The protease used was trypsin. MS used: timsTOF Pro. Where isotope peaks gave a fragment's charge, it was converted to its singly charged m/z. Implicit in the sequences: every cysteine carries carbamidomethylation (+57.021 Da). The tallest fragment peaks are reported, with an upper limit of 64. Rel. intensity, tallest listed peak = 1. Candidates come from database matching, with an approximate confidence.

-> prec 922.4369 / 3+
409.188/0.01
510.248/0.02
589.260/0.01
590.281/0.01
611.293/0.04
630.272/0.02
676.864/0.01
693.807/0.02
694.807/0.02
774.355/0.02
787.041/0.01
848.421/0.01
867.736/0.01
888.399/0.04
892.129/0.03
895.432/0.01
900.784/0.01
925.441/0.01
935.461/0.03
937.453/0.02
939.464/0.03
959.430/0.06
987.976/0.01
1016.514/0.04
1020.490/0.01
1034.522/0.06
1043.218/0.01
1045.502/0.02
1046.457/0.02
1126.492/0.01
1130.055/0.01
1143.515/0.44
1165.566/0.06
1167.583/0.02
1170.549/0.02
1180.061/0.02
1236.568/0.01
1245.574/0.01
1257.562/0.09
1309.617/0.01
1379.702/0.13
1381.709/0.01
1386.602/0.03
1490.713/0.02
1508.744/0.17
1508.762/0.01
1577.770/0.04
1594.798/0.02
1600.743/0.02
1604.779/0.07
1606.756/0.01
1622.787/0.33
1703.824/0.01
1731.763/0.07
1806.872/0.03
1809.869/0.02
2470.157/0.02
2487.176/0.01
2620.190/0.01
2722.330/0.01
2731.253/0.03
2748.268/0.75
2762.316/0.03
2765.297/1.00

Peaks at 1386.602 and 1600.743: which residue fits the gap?
The spacing of 214.141 matches lysine (K) with hydroxyisobutyrylation, whose residue mass is 214.132.

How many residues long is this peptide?
Its length is 23 residues.

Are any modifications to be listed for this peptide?
Yes, the following: hydroxyisobutyrylation on K11.

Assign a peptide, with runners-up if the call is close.
1. ILYHSSFSVMK(hib)ENPSANYTTMMK | good, 90%

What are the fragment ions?
2765.297 is prec; 1143.515 is y10; 1622.787 is b13; 1508.744 is b12; 1379.702 is b11; 1257.562 is y11; 1731.763 is y14; 1604.779 is b13-H2O; 1034.522 is b9; 1165.566 is b10; 959.430 is y8; 888.399 is y7; 1016.514 is b9-H2O; 611.293 is y5; 1386.602 is y12; 1806.872 is b15; 935.461 is b8; 939.464 is b16 2+; 774.355 is y6; 693.807 is y12 2+; 1600.743 is y13; 2470.157 is b21-H2O; 510.248 is y4; 1490.713 is b12-H2O; 1594.798 is a13; 1170.549 is b20-NH3 2+; 1046.457 is y9; 1126.492 is y10-NH3; 848.421 is b7; 409.188 is y3; 895.432 is b15-NH3 2+; 987.976 is b17-NH3 2+; 589.260 is internal MK(hib)EN

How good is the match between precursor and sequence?
Against the calculated m/z of 922.4376, the error is -0.8 ppm.